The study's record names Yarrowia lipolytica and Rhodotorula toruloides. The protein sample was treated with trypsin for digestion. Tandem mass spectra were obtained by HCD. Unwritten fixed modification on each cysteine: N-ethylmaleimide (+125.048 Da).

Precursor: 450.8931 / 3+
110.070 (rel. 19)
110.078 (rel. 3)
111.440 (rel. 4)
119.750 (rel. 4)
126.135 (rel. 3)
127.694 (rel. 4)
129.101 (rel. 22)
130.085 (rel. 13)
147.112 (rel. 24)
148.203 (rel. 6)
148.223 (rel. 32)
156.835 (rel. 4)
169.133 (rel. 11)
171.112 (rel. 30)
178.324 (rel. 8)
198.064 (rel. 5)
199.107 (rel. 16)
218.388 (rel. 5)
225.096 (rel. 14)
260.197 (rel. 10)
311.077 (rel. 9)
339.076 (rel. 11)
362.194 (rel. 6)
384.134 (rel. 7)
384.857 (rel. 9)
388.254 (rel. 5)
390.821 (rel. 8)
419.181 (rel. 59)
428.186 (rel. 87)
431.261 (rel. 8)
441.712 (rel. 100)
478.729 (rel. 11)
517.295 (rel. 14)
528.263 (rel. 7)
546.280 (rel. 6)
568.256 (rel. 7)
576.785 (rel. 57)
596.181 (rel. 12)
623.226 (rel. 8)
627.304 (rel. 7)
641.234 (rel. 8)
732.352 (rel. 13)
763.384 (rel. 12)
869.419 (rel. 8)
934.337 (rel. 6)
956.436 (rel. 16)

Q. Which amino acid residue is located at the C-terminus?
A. Lysine, written K.

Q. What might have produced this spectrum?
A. PTPVSHGEDLGNK (99%)

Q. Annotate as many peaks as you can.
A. y11++ 576.785, a2 171.112, y1 147.112, y1-H2O 129.101, imm H 110.070, b2 199.107, y9 956.436, y7 732.352, y1-NH3 130.085, y9++ 478.729, y11+++ 384.857, y4 431.261, y8 869.419, y12++ 627.304, y10++ 528.263, y5 546.280